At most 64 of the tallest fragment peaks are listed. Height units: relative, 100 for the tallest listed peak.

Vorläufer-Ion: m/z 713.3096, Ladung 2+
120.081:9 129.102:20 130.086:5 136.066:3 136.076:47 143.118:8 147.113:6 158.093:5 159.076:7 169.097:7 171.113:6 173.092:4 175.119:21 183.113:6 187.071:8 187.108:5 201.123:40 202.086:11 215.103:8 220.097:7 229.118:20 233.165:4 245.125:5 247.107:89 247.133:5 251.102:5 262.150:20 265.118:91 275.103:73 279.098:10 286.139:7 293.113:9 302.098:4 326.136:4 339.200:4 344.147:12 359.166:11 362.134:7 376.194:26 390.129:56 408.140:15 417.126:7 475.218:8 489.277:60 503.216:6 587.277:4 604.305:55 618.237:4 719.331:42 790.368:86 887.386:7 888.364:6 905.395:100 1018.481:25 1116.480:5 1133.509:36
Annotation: 136.076 -> immonium Y; 158.093 -> y(1)-NH3; 159.076 -> int. DA-CO; 175.119 -> y(1); 187.071 -> int. DA; 201.123 -> int. DL-CO; 229.118 -> int. DL; 245.125 -> y(2)-NH3; 251.102 -> int. YD-CO; 262.150 -> y(2); 265.118 -> a(2); 275.103 -> b(2)-H2O; 279.098 -> int. YD; 293.113 -> b(2); 302.098 -> int. DAD; 344.147 -> int. DLD; 359.166 -> y(3)-NH3; 376.194 -> y(3); 390.129 -> b(3)-H2O; 408.140 -> b(3); 417.126 -> int. DADD; 489.277 -> y(4); 503.216 -> b(4)-H2O; 587.277 -> y(5)-NH3; 604.305 -> y(5); 618.237 -> b(5)-H2O; 719.331 -> y(6); 790.368 -> y(7); 887.386 -> y(8)-H2O; 888.364 -> y(8)-NH3; 905.395 -> y(8); 1018.481 -> y(9); 1116.480 -> y(10)-NH3; 1133.509 -> y(10)
Sequences that fit:
* EYDLDADDINSR, 99%
Modified residues: none
Elemental formula: C58H88N16O26
Calculated mass: 1424.6056 Da
Bonds covered: 10 of 11
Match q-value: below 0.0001
Protein match: Aquaporin-1 (Aqp1, Q02013)
Taxon: Mus musculus
Measured neutral mass: 1424.605 Da
Peptide ends: one end was not made by the enzyme

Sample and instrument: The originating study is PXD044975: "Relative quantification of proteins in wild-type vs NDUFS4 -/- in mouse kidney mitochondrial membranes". In terms of species, the sample is from Mus musculus. Proteins were subjected to digestion with trypsin. Instrument: Q Exactive HF (fragmentation by HCD).